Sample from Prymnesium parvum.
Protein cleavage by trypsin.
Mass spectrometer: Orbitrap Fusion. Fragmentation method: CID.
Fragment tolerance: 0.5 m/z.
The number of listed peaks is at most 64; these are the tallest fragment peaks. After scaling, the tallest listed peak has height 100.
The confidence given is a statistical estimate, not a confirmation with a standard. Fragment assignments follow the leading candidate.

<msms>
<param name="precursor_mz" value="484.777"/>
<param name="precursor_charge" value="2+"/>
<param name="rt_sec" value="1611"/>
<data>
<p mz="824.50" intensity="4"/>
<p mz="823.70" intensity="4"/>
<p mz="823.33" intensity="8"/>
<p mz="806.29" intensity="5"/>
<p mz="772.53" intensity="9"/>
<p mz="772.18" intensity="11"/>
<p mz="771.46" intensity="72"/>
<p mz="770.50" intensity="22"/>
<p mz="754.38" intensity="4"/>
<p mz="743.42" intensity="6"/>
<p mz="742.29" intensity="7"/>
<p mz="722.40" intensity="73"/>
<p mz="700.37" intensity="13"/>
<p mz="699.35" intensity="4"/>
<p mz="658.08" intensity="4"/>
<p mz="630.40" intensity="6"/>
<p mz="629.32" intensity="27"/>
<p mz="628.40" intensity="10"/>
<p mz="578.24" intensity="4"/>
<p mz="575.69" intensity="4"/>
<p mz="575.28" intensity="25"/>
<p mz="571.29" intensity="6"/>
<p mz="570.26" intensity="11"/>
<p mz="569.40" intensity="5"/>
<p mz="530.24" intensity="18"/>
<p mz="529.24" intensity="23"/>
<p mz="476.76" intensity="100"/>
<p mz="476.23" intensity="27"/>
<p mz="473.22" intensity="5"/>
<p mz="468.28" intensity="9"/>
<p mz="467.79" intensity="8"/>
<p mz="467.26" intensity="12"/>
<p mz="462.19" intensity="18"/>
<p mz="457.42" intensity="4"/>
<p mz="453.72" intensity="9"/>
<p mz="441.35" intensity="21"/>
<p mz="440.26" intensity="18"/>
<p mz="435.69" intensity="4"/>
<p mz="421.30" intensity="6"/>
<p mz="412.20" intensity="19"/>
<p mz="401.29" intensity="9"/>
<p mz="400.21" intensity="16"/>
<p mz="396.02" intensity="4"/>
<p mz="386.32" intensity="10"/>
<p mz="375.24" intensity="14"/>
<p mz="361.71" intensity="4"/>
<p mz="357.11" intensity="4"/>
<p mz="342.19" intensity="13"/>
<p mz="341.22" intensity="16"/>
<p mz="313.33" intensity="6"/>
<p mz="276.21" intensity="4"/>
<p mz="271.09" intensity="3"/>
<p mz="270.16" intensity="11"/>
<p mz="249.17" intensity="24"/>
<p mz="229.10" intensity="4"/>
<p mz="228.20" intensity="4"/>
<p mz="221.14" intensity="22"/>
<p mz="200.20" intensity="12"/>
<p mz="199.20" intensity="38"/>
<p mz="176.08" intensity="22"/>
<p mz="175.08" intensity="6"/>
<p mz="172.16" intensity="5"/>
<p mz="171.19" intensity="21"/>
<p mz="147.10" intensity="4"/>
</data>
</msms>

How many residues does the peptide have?
Its length is 9 residues.

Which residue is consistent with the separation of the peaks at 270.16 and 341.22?
The interval measures 71.06 and matches alanine (A), residue mass 71.04.

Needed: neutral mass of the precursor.
(m/z − 1.00728) × 2 = 967.539 Da.

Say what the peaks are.
ion	m/z
y1 +R	175.08
y3 +PQ	400.21
y4 +E	529.24
y5 +V	628.40
y6 +A	699.35
y7 +A	770.50
b2 +VV	199.20
b3 +A	270.16
b4 +A	341.22
b5 +V	440.26
b6 +E	569.40
a2	171.19
prec-NH3++	476.76

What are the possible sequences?
VVAAVEPQR (prob. 99%)

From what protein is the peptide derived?
magnesium chelatase (AB1Y20_016567, A0AB34ICV3), residues 165 to 173.

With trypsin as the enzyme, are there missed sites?
None present.